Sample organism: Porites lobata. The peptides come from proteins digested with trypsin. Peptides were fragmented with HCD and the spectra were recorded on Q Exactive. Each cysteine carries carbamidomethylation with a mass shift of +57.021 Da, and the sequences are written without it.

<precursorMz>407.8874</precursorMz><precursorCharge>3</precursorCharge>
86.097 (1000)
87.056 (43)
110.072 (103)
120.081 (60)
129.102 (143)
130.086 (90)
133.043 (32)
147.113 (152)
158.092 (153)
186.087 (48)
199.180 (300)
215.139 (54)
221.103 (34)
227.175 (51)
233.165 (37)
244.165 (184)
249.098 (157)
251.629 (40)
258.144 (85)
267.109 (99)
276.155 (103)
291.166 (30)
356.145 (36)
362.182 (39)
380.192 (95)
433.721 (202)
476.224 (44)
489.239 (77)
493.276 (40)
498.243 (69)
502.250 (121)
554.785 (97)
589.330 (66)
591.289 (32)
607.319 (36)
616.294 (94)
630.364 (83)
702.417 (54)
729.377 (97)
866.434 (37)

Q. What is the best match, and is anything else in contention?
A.
  LLEHINPEEK [0.99]

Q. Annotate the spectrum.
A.
imm(L/I)	86.10
a2	199.18
y7++	433.72
internal EH-H2O	249.10
y1	147.11
y1-H2O	129.10
y4	502.25
imm(H)	110.07
y2	276.16
internal EH	267.11
y9++	554.79
y6	729.38
internal LEH	380.19
y5	616.29
y1-NH3	130.09
y2-H2O	258.14
y8-H2O++	489.24
y8++	498.24
b2	227.18
imm(N)	87.06
b4	493.28
y4++	251.63
internal LEH-H2O	362.18
y7	866.43
internal PEE	356.15

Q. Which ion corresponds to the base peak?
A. Assignment for m/z 86.097: imm(L/I), i.e. the immonium ion of leucine or isoleucine.

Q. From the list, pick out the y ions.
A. y1, y2, y4, y5, y6, y7, y8 and y9.